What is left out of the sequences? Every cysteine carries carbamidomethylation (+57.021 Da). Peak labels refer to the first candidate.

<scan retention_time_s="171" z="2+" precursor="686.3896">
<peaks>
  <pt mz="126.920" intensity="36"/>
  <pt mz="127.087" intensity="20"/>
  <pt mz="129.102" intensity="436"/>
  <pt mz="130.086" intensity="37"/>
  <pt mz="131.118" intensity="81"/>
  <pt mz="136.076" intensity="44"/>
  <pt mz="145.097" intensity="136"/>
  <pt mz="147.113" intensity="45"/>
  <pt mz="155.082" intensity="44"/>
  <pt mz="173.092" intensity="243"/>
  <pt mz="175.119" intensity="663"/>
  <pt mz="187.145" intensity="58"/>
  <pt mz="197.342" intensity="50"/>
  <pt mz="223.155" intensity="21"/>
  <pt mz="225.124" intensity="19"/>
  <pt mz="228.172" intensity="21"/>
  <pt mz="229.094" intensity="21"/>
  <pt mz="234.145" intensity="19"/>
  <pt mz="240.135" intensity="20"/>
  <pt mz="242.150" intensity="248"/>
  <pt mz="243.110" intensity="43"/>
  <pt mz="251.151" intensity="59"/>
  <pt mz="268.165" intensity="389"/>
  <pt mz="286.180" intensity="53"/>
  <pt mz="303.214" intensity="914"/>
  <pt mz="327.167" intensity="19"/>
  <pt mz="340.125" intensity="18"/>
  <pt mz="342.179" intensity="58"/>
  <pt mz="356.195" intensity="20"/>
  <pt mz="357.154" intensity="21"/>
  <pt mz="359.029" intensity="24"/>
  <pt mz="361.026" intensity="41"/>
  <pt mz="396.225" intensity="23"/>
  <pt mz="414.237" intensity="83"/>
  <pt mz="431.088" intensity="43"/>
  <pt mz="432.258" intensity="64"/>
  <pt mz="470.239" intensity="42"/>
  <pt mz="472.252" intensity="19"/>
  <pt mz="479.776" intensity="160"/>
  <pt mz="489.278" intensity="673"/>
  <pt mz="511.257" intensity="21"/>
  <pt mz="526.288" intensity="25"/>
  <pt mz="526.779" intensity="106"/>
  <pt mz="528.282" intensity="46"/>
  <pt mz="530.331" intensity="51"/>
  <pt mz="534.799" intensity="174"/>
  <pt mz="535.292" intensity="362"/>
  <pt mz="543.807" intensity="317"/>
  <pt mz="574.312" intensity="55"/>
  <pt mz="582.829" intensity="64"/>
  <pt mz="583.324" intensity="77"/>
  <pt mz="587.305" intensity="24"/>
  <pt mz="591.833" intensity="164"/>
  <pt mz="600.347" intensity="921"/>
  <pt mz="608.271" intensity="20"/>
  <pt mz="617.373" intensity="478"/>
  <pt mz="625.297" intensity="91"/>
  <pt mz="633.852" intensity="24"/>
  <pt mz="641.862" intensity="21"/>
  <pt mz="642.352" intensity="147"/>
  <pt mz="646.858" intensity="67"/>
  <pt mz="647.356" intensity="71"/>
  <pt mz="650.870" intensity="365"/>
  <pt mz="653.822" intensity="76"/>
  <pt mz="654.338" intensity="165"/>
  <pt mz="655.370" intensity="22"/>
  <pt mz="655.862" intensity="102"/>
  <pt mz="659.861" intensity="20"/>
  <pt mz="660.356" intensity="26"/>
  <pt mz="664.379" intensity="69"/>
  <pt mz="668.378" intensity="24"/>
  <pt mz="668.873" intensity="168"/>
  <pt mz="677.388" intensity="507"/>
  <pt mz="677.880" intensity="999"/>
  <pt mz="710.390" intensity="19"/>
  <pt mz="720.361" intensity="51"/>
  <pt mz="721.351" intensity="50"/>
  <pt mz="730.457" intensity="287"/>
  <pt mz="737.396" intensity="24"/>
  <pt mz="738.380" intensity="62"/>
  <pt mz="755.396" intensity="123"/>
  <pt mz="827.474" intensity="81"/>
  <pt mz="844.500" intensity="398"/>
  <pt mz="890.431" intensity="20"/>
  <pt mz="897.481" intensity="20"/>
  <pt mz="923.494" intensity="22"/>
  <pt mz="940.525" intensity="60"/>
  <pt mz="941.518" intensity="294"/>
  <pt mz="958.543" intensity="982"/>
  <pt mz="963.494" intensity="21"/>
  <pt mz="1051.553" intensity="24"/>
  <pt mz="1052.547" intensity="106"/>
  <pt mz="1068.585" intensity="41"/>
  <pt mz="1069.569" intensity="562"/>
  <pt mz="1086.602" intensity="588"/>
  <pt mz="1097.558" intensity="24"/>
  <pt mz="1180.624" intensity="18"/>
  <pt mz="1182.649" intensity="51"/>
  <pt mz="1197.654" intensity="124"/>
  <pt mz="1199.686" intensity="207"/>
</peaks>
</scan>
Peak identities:
mz,ion
145.10,a2
155.08,b2-H2O
173.09,b2
175.12,y1
229.09,int. NN
242.15,int. LQ
243.11,int. QN
268.17,b3-H2O
286.18,b3
303.21,y2
342.18,int. NNL
356.20,int. LQN
357.15,int. QNN
396.23,b4-H2O
414.24,b4
432.26,y3
470.24,int. LQNN
472.25,y4-NH3
479.78,y8++
489.28,y4
511.26,b5-NH3
526.78,b10-NH3++
528.28,b5
534.80,y9-H2O++
535.29,b10++
543.81,y9++
591.83,y10-NH3++
600.35,y10++
617.37,y5
625.30,b6-NH3
641.86,y11-H2O++
642.35,y11-NH3++
650.87,y11++
677.39,prec-H2O++
677.88,prec-NH3++
730.46,y6
737.40,b7-H2O
738.38,b7-NH3
755.40,b7
827.47,y7-NH3
844.50,y7
923.49,b9-NH3
940.53,b9
941.52,y8-NH3
958.54,y8
1051.55,b10-H2O
1052.55,b10-NH3
1068.59,y9-H2O
1069.57,b10
1086.60,y9
1180.62,b11-NH3
1182.65,y10-NH3
1197.65,b11
1199.69,y10
Candidate: ATLQNNLKGEKR (confidence 0.99)
Modifications: none | Elemental formula: C57H102N20O19 | Calculated mass: 1370.7630 Da | Cleavages seen: 11 of 11 | Residues the ladder does not order: none

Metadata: The protein sample was treated with trypsin for digestion. These are HCD spectra.